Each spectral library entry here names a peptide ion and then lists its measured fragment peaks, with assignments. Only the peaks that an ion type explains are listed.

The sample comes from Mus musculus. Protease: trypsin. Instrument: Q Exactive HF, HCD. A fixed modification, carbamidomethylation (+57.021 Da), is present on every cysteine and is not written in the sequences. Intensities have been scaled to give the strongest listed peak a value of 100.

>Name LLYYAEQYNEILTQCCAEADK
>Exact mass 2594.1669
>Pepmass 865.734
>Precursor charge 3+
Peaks
147.113|28.2 [y1]
199.180|77.0 [a2]
227.175|78.1 [b2]
333.177|41.4 [y3]
462.219|33.9 [y4]
541.712|31.6 [y9++]
693.285|33.2 [y6]
853.314|70.7 [y7]
981.377|47.3 [y8]
1082.422|100.0 [y9]
1195.507|89.0 [y10]
1287.582|35.9 [b10]
END
How sure: 99%

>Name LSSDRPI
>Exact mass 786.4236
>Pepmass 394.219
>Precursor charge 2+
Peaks
173.129|23.4 [a2]
183.113|2.6 [b2-H2O]
201.124|9.9 [b2]
229.155|10.2 [y2]
272.135|1.1 [int DR]
359.168|11.0 [int SDR]
368.230|1.9 [y3-NH3]
385.256|15.2 [y3]
446.200|9.9 [int SSDR]
500.284|7.9 [y4]
569.306|1.1 [y5-H2O]
587.315|69.9 [y5]
638.327|12.7 [b6-H2O]
656.338|7.0 [b6]
674.348|100.0 [y6]
END
How sure: 99%

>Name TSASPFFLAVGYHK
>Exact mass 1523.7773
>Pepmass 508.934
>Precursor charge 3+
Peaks
147.113|15.0 [y1]
157.098|8.3 [int VG]
159.077|17.5 [int SA]
161.092|68.9 [a2]
171.077|32.0 [b2-H2O]
185.092|11.1 [int SP]
185.129|5.9 [int LA]
189.087|37.2 [b2]
217.134|49.3 [int PF-CO]
242.114|17.7 [b3-H2O]
245.129|47.1 [int PF]
266.162|21.4 [y2-H2O]
284.172|38.6 [y2]
332.161|12.7 [int SPF]
347.158|6.4 [b4]
358.152|13.5 [int GYH]
392.197|32.3 [int PFF]
429.224|8.9 [y3-H2O]
444.211|6.6 [b5]
447.236|9.8 [y3]
457.220|10.6 [int VGYH]
479.231|7.1 [int SPFF]
486.247|9.6 [y4-H2O]
504.257|60.2 [y4]
541.295|8.2 [y9++]
573.267|11.8 [b6-H2O]
576.318|7.5 [int PFFLA]
589.823|36.7 [y10++]
591.278|9.5 [b6]
603.326|57.4 [y5]
674.363|100.0 [y6]
720.331|20.4 [b7-H2O]
738.346|9.3 [b7]
787.447|49.8 [y7]
934.515|55.3 [y8]
1081.585|22.7 [y9]
1178.635|13.6 [y10]
END
How sure: 99%

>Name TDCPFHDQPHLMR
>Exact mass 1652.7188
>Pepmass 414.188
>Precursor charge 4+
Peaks
175.119|56.8 [y1]
189.088|17.4 [a2]
217.082|29.3 [b2]
278.655|15.6 [y4++]
306.161|14.5 [y2]
327.182|25.2 [y5++]
381.152|16.4 [int HDQ]
419.243|59.9 [y3]
426.546|60.3 [y10+++]
497.216|14.5 [int PFHD]
517.255|100.0 [y8++]
556.306|29.3 [y4]
590.788|40.3 [y9++]
639.315|21.4 [y10++]
639.816|28.9 [y10++ isotope]
653.355|80.6 [y5]
781.413|36.7 [y6]
896.442|42.0 [y7]
END
How sure: 99%